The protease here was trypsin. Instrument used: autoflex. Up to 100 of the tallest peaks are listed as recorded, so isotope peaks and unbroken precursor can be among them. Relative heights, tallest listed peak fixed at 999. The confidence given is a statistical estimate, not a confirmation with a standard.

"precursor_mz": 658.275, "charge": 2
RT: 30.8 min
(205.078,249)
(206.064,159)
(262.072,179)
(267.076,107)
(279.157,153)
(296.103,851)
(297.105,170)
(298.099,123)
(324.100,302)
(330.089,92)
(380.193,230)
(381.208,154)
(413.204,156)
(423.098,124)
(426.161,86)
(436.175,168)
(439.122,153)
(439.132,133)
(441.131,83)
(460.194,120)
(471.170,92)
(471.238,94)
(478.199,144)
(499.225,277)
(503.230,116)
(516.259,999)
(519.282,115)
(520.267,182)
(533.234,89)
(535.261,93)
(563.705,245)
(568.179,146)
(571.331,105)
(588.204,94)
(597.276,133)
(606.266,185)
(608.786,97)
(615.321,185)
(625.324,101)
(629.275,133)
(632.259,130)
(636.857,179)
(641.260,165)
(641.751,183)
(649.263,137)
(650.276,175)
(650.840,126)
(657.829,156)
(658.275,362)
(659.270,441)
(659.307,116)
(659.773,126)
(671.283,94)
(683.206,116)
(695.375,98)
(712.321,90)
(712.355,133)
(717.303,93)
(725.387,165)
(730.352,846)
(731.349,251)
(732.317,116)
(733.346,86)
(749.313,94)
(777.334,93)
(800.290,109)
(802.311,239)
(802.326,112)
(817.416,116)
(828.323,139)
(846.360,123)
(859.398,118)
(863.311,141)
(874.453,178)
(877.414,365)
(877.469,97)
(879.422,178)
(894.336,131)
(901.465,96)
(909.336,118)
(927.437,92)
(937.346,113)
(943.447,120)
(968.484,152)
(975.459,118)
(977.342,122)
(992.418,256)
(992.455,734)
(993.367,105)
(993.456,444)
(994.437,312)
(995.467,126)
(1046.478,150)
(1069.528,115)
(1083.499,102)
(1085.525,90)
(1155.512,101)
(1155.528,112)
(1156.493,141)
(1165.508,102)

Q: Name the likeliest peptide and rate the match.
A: C[Carbamidomethyl]YDFDVHTMK (confidence 0.99)

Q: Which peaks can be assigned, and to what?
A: 296.103 a2, 297.105 a2 iso1, 324.100 b2, 439.132 b3, 499.225 y4-NH3, 516.259 y4, 568.179 b4-H2O, 615.321 y5, 649.263 p-H2O++, 658.275 p++, 683.206 b5-H2O, 730.352 y6, 731.349 y6 iso1, 800.290 b6, 859.398 y7-H2O, 877.414 y7, 937.346 b7, 992.455 y8, 993.456 y8 iso1, 1155.512 y9

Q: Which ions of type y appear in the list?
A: y4, y5, y6, y7, y8 and y9.

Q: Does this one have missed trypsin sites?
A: It has none.